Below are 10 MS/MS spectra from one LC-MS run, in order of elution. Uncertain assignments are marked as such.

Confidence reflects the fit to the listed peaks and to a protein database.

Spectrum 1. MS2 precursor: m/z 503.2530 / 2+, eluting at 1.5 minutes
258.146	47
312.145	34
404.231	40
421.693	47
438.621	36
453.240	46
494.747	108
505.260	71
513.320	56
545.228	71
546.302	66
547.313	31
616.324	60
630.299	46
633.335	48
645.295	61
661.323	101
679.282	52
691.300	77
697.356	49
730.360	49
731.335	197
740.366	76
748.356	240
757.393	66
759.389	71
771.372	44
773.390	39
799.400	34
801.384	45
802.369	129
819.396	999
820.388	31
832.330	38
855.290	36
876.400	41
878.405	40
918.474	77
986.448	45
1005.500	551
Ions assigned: b3 = 258.146 | b8-NH3++ = 421.693 | precursor-NH3++ = 494.747 | y4 = 546.302 | y5 = 661.323 | y6-H2O = 730.360 | b7 = 731.335 | y6 = 748.356 | y7-H2O = 801.384 | y7-NH3 = 802.369 | y7 = 819.396 | y8 = 918.474 | precursor = 1005.500
Plausible peptides: {"SVASDRDQK": 0.99}
Mass error: +2.7 ppm

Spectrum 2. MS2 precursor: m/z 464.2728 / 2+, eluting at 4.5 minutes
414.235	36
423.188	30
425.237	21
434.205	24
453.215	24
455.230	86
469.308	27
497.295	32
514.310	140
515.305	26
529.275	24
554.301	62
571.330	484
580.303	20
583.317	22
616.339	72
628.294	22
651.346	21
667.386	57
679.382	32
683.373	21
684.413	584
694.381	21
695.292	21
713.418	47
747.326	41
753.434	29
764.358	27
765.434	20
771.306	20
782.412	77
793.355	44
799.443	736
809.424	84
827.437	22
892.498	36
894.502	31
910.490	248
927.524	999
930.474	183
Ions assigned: b4 = 414.235 | y4 = 514.310 | y5-NH3 = 554.301 | y5 = 571.330 | y6-NH3 = 667.386 | y6 = 684.413 | b7 = 753.434 | y7-NH3 = 782.412 | y7 = 799.443
Plausible peptides: {"KDIGPNKR": 0.99}
Mass error: +1.4 ppm

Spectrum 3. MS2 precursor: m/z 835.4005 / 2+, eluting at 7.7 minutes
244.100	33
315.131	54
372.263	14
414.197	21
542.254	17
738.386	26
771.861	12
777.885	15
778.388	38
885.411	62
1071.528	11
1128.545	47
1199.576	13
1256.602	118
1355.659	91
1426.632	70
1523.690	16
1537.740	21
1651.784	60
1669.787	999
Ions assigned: b3 = 315.131 | y3 = 372.263 | b4 = 414.197 | b6 = 542.254 | y7 = 738.386 | y16++ = 777.885 | y10 = 1071.528 | y11 = 1128.545 | y12 = 1199.576 | y13 = 1256.602 | y14 = 1355.659 | b15 = 1426.632 | b16 = 1523.690 | y16-NH3 = 1537.740 | precursor = 1669.787
Plausible peptides: {"DQAVGAGGEFGGHDKPK": 0.99}
Mass error: +0.5 ppm

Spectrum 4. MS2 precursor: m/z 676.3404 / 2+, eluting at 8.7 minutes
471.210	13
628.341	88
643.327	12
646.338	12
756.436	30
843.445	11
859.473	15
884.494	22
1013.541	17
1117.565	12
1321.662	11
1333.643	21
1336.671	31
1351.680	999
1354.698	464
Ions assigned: y6-NH3 = 643.327 | y8-NH3 = 843.445 | y10 = 1117.565 | precursor = 1351.680
Plausible peptides: {"SFQESLGQGSRR": 0.60, "something else": 0.40}

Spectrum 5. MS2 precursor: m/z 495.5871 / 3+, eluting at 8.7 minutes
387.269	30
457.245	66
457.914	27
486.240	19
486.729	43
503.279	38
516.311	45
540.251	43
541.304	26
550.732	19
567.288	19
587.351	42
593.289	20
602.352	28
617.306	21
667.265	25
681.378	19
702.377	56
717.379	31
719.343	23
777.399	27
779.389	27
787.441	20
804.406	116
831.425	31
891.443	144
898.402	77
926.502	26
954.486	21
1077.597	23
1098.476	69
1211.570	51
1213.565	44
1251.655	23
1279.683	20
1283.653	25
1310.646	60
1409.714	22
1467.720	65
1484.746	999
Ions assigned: y3 = 387.269 | y11+++ = 457.245 | y4 = 516.311 | b4-NH3 = 540.251 | y5 = 587.351 | y6 = 702.377 | y7 = 831.425 | b7 = 898.402 | b9 = 1098.476 | b10 = 1211.570 | b11 = 1310.646 | precursor = 1484.746
Plausible peptides: {"DRREPEDAELVR": 0.99}
Mass error: +1.0 ppm

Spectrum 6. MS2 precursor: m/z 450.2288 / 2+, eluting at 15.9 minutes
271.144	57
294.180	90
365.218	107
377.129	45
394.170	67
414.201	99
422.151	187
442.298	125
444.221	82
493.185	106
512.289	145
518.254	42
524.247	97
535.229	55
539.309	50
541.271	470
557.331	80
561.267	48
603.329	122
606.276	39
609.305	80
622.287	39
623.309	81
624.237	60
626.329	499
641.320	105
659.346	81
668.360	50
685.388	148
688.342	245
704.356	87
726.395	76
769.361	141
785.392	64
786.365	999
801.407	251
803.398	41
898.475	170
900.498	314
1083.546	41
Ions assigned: y2 = 294.180 | y3 = 365.218 | C(+57.02)NF internal = 422.151 | C(+57.02)NFA internal = 493.185 | y4 = 512.289 | b4 = 535.229 | b5 = 606.276 | y5-NH3 = 609.305 | y5 = 626.329 | y6 = 786.365
Plausible peptides: {"LC(+57.02)NFAFK": 0.99}
Mass error: +6.6 ppm

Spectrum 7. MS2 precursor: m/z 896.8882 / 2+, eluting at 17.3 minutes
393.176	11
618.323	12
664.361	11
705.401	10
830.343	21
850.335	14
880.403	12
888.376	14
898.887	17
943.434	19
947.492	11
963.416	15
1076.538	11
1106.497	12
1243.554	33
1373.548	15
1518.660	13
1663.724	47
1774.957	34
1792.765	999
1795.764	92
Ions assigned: y7 = 830.343 | b7 = 850.335 | precursor-NH3++ = 888.376 | y8 = 943.434 | b8 = 963.416 | y9 = 1106.497 | y10 = 1243.554 | y14 = 1663.724 | precursor = 1792.765
Plausible peptides: {"(+42.01)-SFGSEHYLC(+57.02)SASSYR": 0.90}
Mass error: +5.4 ppm

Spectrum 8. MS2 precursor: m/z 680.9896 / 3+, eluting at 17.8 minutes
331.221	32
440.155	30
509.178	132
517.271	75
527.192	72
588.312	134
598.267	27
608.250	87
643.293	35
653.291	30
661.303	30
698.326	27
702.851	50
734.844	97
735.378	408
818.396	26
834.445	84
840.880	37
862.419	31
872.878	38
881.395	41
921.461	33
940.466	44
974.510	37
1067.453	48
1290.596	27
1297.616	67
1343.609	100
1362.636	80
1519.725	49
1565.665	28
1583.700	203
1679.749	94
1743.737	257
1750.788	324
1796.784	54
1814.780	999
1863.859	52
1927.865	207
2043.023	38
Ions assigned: y2 = 331.221 | y16+++ = 643.293 | y12++ = 734.844 | y7 = 940.466 | y10 = 1297.616 | y13 = 1583.700 | y14-CH4SO = 1679.749 | y14 = 1743.737 | y15-CH4SO = 1750.788 | y15-H2O = 1796.784 | y15 = 1814.780 | y16-CH4SO = 1863.859 | y16 = 1927.865
Plausible peptides: {"LLAC(+57.02)DGNEIDTM(+15.99)FVDRR": 0.99}
Mass error: +3.2 ppm

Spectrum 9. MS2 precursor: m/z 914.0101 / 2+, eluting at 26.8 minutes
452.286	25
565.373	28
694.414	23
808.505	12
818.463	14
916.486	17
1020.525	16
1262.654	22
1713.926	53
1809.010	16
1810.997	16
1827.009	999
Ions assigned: b4 = 452.286 | b5 = 565.373 | b6 = 694.414 | y7 = 818.463 | y9 = 1020.525 | y11 = 1262.654 | y15 = 1713.926 | precursor = 1827.009
Plausible peptides: {"LPLQIEISDTELSQIK": 0.90}
Mass error: +1.1 ppm

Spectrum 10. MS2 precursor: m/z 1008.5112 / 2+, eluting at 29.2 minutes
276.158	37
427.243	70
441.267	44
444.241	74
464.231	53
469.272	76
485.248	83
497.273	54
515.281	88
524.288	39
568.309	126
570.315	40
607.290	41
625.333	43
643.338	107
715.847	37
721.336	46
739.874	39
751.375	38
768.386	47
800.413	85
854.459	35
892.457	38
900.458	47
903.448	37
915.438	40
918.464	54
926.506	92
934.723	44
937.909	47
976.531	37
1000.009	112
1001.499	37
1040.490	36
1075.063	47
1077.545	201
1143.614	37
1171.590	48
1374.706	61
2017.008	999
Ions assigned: b5 = 444.241 | y3 = 464.231 | b6-H2O = 497.273 | b6 = 515.281 | b7-H2O = 568.309 | b8-H2O = 625.333 | b8 = 643.338 | y12++ = 715.847 | y5 = 721.336 | y13++ = 751.375 | precursor-NH3++ = 1000.009
Plausible peptides: {"TLGTAAAGPELAELQEMWK": 0.90}
Mass error: +2.2 ppm

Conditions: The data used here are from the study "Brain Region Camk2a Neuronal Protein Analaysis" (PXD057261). Biological source: Mus musculus. Brain tissue sonicated in urea/SDS lysis buffer, lipid and nucleic acid removal, pre-clearing, enrichment of azide-labelled proteins on DBCO agarose beads, digestion, desalting; nanoElute C18 25 cm, 32 min gradient, timsTOF Pro DDA-PASEF. Sample details: extract: BONCAT-labelled protein enrichment (DBCO beads). Protein digestion was performed with trypsin. The instrument in this experiment was timsTOF Pro.